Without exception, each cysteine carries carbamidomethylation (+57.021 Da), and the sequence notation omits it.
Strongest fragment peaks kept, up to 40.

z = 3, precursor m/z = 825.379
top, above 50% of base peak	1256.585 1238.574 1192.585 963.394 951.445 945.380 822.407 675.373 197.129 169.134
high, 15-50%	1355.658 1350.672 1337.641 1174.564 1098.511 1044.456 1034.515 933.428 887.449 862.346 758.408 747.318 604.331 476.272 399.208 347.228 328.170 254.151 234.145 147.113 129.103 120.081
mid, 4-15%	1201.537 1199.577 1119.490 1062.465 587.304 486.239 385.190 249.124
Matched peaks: 147.113 -> y1, 234.145 -> y2, 347.228 -> y3, 476.272 -> y4, 604.331 -> y5, 675.373 -> y6, 822.407 -> y7, 951.445 -> y8, 1098.511 -> y9, 1199.577 -> y10, 1256.585 -> y11, 1355.658 -> y12, 254.151 -> b3, 1119.490 -> b11, 587.304 -> y5-NH3, 758.408 -> y7-CH4SO, 887.449 -> y8-CH4SO, 933.428 -> y8-H2O, 1034.515 -> y9-CH4SO, 1192.585 -> y11-CH4SO, 1238.574 -> y11-H2O, 1337.641 -> y12-H2O, 1201.537 -> b12-NH3, 129.103 -> a2, 169.134 -> VP-CO internal, 197.129 -> VP internal, 249.124 -> TF internal, 328.170 -> PVM internal, 399.208 -> PVMA internal, 486.239 -> PVMAS internal, 120.081 -> imm. F
Likeliest peptide: GVPVMASNM(ox)DTVGTFEM(ox)AQELSK
Confidence in the match: 0.50
Next best: GVPVM(ox)ASNMDTVGTFEM(ox)AQELSK, probability 0.50
Species: Trichoplusia ni

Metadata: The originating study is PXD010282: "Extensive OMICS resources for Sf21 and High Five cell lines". The study's record names Spodoptera frugiperda and Trichoplusia ni. The sample: strain: High Five; material: cells; extract: tryptic peptides, high pH reversed-phase prefractionated; method: MaxQuant Andromeda peak list, HCD FTMS. Proteolysis was carried out with trypsin. The software merged each recognised isotope cluster into one peak at charge 1.